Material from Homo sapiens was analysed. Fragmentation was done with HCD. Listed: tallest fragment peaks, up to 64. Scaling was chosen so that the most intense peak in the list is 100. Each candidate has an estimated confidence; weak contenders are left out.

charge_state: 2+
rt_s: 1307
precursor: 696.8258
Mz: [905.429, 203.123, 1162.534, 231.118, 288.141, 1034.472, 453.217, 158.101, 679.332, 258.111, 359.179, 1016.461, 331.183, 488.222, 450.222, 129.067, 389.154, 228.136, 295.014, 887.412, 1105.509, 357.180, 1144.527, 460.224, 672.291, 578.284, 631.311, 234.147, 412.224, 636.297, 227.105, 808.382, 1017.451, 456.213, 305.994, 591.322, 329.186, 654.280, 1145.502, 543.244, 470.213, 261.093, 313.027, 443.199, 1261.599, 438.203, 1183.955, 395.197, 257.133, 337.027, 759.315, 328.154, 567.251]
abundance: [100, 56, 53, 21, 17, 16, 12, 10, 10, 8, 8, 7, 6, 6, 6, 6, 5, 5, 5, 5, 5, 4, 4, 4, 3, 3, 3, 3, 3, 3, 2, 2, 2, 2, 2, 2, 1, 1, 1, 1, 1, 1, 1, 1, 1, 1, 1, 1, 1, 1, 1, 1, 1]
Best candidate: MVGAEPETQSESK
Reliability: firm, 99%
Chemical formula: C56H93N15O24S; Calculated monoisotopic mass: 1391.6239 Da; Precursor mass error: +9.5 ppm; Matched intensity: 90%; Bond coverage: 10 of 12; Protein match: Armadillo repeat-containing X-linked protein 4 (ARMCX4, Q5H9R4); Residues: 106-118; Taxon: Homo sapiens; Measured neutral mass: 1391.637 Da; Residues the ladder does not order: S10-E11, S12-K13
Peak annotations: y2 at 234.147 | y4 at 450.222 | y5 at 578.284 | y6 at 679.332 | y7 at 808.382 | y8 at 905.429 | y8²⁺ at 453.217 | y9 at 1034.472 | y10 at 1105.509 | y11 at 1162.534 | y12 at 1261.599 | y12²⁺ at 631.311 | b2 at 231.118 | b3 at 288.141 | b4 at 359.179 | b5 at 488.222 | y8-H2O at 887.412 | y9-H2O at 1016.461 | y9-NH3 at 1017.451 | y11-H2O at 1144.527 | y11-NH3 at 1145.502 | b5-H2O at 470.213 | a2 at 203.123 | a4 at 331.183 | a5 at 460.224 | int. GA at 129.067 | int. EP at 227.105 | int. VGA at 228.136 | int. GAE at 258.111 | int. PET at 328.154 | int. VGAE at 357.180 | int. PETQ at 456.213 | int. PETQS at 543.244 | int. PETQSE at 672.291